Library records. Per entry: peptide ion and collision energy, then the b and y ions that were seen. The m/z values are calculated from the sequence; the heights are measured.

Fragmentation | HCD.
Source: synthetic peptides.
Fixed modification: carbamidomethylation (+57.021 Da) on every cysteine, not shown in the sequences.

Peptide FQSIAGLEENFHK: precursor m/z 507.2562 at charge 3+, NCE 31
147.113	59	y1
276.134	75	b2
284.172	26	y2
363.166	14	b3
402.188	19	y6²⁺
431.240	15	y3
458.730	21	y7²⁺
487.241	43	y8²⁺
522.759	92	y9²⁺
545.283	32	y4
547.287	8	b5
604.309	15	b6
622.817	61	y11²⁺
674.326	57	y5
686.846	9	y12²⁺
803.368	100	y6
916.452	28	y7
973.474	74	y8
1044.511	84	y9

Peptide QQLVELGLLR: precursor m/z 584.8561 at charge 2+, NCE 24
175.119	7	y1
257.124	18	b2
288.203	11	y2
370.208	10	b3
400.255	4	y7²⁺
401.287	4	y3
456.797	5	y8²⁺
458.309	50	y4
469.277	5	b4
520.827	1	y9²⁺
571.393	47	y5
598.320	1	b5
700.435	100	y6
711.404	1	b6
799.504	47	y7
912.588	46	y8
1040.646	1	y9

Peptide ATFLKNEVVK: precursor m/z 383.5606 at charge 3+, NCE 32
147.113	89	y1
173.092	36	b2
173.128	100	y3²⁺
246.181	37	y2
338.195	1	b6²⁺
345.250	13	y3
358.719	17	y6²⁺
415.261	28	y7²⁺
474.292	9	y4
488.795	19	y8²⁺
539.319	7	y9²⁺
588.335	50	y5
716.430	65	y6
829.514	24	y7

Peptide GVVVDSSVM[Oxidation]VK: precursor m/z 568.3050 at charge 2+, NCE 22
147.113	5	y1
157.097	19	b2
246.181	4	y2
256.166	79	b3
355.234	24	b4
393.217	6	y3
440.726	7	y8²⁺
470.261	7	b5
490.260	54	y9²⁺
492.285	7	y4
539.794	1	y10²⁺
557.293	4	b6
579.317	10	y5
644.325	2	b7
666.349	26	y6
743.393	1	b8
781.376	100	y7
880.444	89	y8
890.429	2	b9
979.513	24	y9
989.497	3	b10

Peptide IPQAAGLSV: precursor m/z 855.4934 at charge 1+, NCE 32
205.118	9	y2
211.144	18	b2
339.203	38	b3
375.224	2	y4
410.240	62	b4
446.261	3	y5
481.277	44	b5
517.298	8	y6
538.298	100	b6
645.357	4	y7
651.382	38	b7
738.414	10	b8
742.409	58	y8

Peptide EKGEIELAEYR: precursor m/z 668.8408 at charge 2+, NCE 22
175.119	6	y1
258.145	14	b2
279.150	1	b5²⁺
315.166	6	b3
338.182	46	y2
444.209	21	b4
467.225	15	y3
538.262	30	y4
540.272	3	y9²⁺
557.293	15	b5
604.320	36	y10²⁺
651.346	56	y5
686.336	8	b6
780.389	54	y6
799.420	9	b7
870.457	6	b8
893.473	41	y7
999.499	18	b9
1022.515	10	y8
1079.537	100	y9
1162.563	2	b10

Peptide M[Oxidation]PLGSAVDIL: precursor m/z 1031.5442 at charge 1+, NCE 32
245.095	80	b2
245.186	4	y2
358.180	100	b3
360.213	5	y3
415.201	40	b4
502.233	32	b5
573.270	44	b6
672.339	24	b7
787.365	50	b8
884.509	7	y9
900.450	6	b9

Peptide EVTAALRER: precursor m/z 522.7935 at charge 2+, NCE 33
175.119	97	y1
229.118	52	b2
287.177	3	y4²⁺
304.162	19	y2
322.696	7	y5²⁺
330.166	15	b3
358.214	19	y6²⁺
401.203	9	b4
408.738	79	y7²⁺
458.272	100	y8²⁺
460.263	9	y3
472.240	6	b5
573.347	19	y4
644.384	26	y5
715.421	32	y6
741.425	15	b7
816.469	71	y7
870.468	48	b8

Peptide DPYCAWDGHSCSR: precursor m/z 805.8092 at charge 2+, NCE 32
175.119	6	y1
213.087	34	b2
262.151	6	y2
352.151	1	y6²⁺
376.150	29	b3
409.664	1	y7²⁺
422.182	10	y3
502.704	7	y8²⁺
509.214	33	y4
536.181	19	b4
538.222	6	y9²⁺
607.218	20	b5
618.238	26	y10²⁺
646.273	17	y5
699.769	19	y11²⁺
703.294	100	y6
748.296	47	y12²⁺
793.297	7	b6
818.321	69	y7
908.324	3	b7
965.346	1	b8
1004.400	77	y8
1075.437	75	y9
1102.405	3	b9
1235.468	56	y10
1398.531	20	y11

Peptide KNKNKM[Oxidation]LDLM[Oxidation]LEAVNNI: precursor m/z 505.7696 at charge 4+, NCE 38
132.102	66	y1
186.124	5	b3²⁺
246.145	11	y2
360.188	4	y3
367.874	3	b9³⁺
371.240	7	b3
380.710	4	b6²⁺
416.886	12	b10³⁺
437.252	9	b7²⁺
459.256	3	y4
485.283	10	b4
494.766	33	b8²⁺
521.274	4	b13³⁺
551.308	100	b9²⁺
613.378	7	b5
624.826	79	b10²⁺
681.368	36	b11²⁺
745.889	21	b12²⁺
772.420	5	y7
781.407	23	b13²⁺
830.942	5	b14²⁺
873.497	4	b7
988.524	3	b8

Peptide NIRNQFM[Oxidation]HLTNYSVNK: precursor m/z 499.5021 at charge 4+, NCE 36
147.113	41	y1
228.134	4	b2
261.156	100	y2
360.224	41	y3
447.256	79	y4
498.278	6	b4
529.253	30	b8²⁺
585.795	12	b9²⁺
610.320	21	y5
626.337	17	b5
636.319	11	b10²⁺
685.332	5	y11²⁺
693.341	19	b11²⁺
724.362	6	y6
773.405	5	b6
825.410	23	y7
920.441	24	b7